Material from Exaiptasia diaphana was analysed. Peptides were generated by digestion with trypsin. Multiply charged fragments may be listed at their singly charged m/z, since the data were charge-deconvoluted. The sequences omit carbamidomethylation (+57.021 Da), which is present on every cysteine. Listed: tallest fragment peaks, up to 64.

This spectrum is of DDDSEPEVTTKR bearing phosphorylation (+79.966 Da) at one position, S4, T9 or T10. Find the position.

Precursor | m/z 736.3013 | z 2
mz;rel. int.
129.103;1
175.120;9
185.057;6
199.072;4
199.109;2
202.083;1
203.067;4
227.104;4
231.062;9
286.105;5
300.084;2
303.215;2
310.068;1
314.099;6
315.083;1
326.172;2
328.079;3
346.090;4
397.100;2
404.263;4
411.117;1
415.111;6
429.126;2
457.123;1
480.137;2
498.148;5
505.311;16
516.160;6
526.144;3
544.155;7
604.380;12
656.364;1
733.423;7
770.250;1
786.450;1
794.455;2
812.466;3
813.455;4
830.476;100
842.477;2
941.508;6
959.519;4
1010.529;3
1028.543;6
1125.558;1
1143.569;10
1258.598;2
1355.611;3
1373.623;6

For y4+ at 505.311, y5+ at 604.380 and y7+ at 830.476, S4 gives a match and placement on T9 gives none. The evidence from y4+ at 505.311, y5+ at 604.380 and y7+ at 830.476 fits S4 and not T10. The site of modification is S4; the peptide is DDDS(ph)EPEVTTKR.

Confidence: 99%
Assignments:
175.120,y1+
303.215,y2+
404.263,y3+
505.311,y4+
604.380,y5+
733.423,y6+
830.476,y7+
959.519,y8+
231.062,b2+
346.090,b3+
812.466,y7-H2O+
813.455,y7-NH3+
941.508,y8-H2O+
1028.543,y9-H3PO4+
1143.569,y10-H3PO4+
1258.598,y11-H3PO4+
328.079,b3-H2O+
415.111,b4-H3PO4+
544.155,b5-H3PO4+
770.250,b7-H3PO4+
203.067,a2+
199.109,int(EP-CO)
227.104,int(EP)
326.172,int(PEV)
656.364,int(PEVTTK)